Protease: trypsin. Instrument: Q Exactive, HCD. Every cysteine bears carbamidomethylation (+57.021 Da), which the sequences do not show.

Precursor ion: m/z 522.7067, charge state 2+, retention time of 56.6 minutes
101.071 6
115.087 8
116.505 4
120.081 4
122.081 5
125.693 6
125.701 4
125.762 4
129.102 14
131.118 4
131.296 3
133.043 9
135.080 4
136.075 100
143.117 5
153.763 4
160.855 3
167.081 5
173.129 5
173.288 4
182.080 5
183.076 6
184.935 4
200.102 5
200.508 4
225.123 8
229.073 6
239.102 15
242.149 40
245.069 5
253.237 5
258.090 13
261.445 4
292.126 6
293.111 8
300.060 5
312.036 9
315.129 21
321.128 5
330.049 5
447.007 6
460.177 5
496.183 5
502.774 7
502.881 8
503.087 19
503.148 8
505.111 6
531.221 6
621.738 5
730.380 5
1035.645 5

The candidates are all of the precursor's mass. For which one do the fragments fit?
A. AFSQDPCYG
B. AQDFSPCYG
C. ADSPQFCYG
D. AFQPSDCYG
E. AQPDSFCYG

Choose B, AQDFSPCYG.

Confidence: strong
Assigned peaks:
* 101.071 = immonium Q
* 120.081 = immonium F
* 133.043 = immonium C(cam)
* 136.075 = immonium Y
* 183.076 = b2-17
* 200.102 = b2
* 239.102 = y2
* 315.129 = b3
* 496.183 = y4
* 531.221 = b5-18